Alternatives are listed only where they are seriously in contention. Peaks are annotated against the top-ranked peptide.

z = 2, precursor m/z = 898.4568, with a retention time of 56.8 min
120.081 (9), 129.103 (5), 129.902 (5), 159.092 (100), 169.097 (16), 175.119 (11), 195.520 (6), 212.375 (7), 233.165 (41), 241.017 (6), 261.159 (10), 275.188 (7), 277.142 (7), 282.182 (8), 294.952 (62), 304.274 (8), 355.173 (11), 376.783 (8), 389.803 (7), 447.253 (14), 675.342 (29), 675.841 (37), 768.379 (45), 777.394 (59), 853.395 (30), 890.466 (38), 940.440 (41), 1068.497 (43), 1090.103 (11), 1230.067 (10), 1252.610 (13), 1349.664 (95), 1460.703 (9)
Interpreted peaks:
* 120.081 = Imm-F
* 159.092 = Imm-W
* 169.097 = int PA
* 175.119 = y1
* 233.165 = a2
* 261.159 = b2
* 282.182 = int PAI
* 675.342 = y12(2+)
* 675.841 = y12(2+) 13C
* 768.379 = y13(2+)
* 853.395 = y7
* 940.440 = y8
* 1068.497 = y9
* 1252.610 = y11
* 1349.664 = y12
Shortlist:
1) FIWPAIQSSALYEDR (prob. 99%)
Share of listed intensity explained: 65%; Backbone bonds with an ion: 7 of 14; Protein: Argininosuccinate synthase (ASS1, P00966); Position in protein: 72-86; Protein's organism: Homo sapiens; Observed mass: 1794.899 Da; Stretches of unproven order: F1-I2, A5-I6, S9-D14

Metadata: The sample under study is from Homo sapiens. Note that fragmentation was by HCD.